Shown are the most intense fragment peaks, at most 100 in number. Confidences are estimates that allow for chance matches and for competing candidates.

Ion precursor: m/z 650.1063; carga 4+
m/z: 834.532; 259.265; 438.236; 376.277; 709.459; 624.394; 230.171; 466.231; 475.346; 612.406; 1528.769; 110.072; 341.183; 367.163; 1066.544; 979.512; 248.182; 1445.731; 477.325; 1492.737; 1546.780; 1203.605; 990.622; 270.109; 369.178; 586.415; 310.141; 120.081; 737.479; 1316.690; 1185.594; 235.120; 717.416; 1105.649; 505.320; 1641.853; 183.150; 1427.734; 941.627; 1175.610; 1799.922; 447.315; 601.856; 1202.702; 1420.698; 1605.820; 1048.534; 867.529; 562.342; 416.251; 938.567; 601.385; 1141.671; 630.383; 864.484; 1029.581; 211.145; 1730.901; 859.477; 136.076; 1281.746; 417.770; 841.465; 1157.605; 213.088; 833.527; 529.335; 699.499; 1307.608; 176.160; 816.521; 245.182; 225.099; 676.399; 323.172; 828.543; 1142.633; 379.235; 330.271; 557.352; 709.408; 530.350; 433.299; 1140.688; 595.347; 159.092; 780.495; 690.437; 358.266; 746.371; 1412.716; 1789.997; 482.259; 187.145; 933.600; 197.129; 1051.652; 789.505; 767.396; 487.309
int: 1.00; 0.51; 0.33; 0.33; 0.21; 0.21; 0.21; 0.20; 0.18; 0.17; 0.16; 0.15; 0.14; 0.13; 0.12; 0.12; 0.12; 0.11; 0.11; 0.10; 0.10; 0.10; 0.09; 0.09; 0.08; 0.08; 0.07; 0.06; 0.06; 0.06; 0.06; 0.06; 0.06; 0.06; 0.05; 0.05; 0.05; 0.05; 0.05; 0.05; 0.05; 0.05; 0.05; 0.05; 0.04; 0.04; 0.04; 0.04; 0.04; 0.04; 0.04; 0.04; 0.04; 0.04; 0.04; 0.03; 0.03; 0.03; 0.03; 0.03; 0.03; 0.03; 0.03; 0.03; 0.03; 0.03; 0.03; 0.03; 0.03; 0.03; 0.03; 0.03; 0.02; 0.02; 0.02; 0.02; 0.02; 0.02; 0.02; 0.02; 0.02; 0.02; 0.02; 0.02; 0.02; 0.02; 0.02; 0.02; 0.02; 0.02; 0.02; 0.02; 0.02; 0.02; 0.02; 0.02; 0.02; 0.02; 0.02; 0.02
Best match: (+229.16)-WITSFN(+0.98)SHLETLASAPHVK(+229.16)
Estimated confidence: 0.99
Modified residues: a TMT 6/10/11-plex tag on the N-terminus, deamidation on N6 and a TMT 6/10/11-plex tag on K19 | Theoretical neutral mass: 2596.4055 Da | Error: -3.6 ppm | Share of listed intensity explained: 37% | Bonds covered: 18 of 18 | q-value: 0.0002 | Protein: Spore germination lipase LipC (lipC, P42969) | Observed mass: 2596.396 Da | Residues the ladder does not order: none
Annotation: 110.072 Imm-H | 120.081 Imm-F | 159.092 Imm-W | 230.171 intact tag | 358.266 y1-H2O | 376.277 y1 | 416.251 b1 | 475.346 y2 | 529.335 b2 | 612.406 y3 | 630.383 b3 | 709.459 y4 | 717.416 b4 | 780.495 y5 | 864.484 b5 | 867.529 y6 | 938.567 y7 | 979.512 b6 | 1048.534 b7-H2O | 1051.652 y8 | 1066.544 b7 | 1175.610 a8 | 1185.594 b8-H2O | 1203.605 b8 | 1281.746 y10 | 1316.690 b9 | 1427.734 b10-H2O | 1445.731 b10 | 1528.769 b11-H2O | 1546.780 b11 | 1641.853 b12-H2O | 1730.901 b13 | 1799.922 b14-H2O

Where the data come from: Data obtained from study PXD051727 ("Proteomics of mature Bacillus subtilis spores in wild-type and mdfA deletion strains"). Sample: Bacillus subtilis PY79. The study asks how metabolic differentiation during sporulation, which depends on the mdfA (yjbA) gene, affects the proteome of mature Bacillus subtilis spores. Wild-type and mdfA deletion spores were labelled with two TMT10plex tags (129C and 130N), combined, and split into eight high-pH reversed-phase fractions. Conditions of this sample: strain: PY79; material: mature spores; extract: high pH reversed-phase peptide fraction; fraction: 6. Enzyme: trypsin. Instrument of acquisition: Orbitrap Fusion.